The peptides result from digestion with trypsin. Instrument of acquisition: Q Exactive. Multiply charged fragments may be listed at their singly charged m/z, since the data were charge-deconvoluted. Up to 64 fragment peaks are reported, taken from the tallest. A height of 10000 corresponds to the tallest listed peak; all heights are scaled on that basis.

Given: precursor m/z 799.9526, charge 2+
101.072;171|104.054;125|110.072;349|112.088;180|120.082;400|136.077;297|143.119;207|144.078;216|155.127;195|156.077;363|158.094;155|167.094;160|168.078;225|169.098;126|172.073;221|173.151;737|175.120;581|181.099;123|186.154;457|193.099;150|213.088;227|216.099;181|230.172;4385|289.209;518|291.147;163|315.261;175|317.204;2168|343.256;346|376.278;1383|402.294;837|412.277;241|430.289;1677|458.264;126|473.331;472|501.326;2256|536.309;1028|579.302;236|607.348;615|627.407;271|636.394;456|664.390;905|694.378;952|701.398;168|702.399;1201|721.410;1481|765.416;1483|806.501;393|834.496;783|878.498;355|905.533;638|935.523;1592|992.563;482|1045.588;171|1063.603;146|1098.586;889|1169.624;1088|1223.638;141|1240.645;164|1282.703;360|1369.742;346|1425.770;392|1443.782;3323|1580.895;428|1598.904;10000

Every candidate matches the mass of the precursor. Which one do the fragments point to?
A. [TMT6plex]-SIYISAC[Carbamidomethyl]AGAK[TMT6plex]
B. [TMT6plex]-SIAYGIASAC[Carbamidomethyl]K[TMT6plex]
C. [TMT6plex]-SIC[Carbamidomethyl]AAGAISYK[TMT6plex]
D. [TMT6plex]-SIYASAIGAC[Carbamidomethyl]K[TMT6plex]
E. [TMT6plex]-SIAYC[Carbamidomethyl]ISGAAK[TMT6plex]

B

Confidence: almost certain
Assignments: 376.278 is y1; 536.309 is y2; 607.348 is y3; 694.378 is y4; 765.416 is y5; 878.498 is y6; 935.523 is y7; 1098.586 is y8; 1169.624 is y9; 1282.703 is y10; 317.204 is b1; 430.289 is b2; 501.326 is b3; 664.390 is b4; 721.410 is b5; 834.496 is b6; 905.533 is b7; 992.563 is b8; 1063.603 is b9; 1223.638 is b10; 412.277 is b2-H2O; 1045.588 is b9-H2O; 289.209 is a1; 402.294 is a2; 473.331 is a3; 636.394 is a4; 806.501 is a6; 1598.904 is precursor; 136.077 is imm(Y); 230.172 is whole tag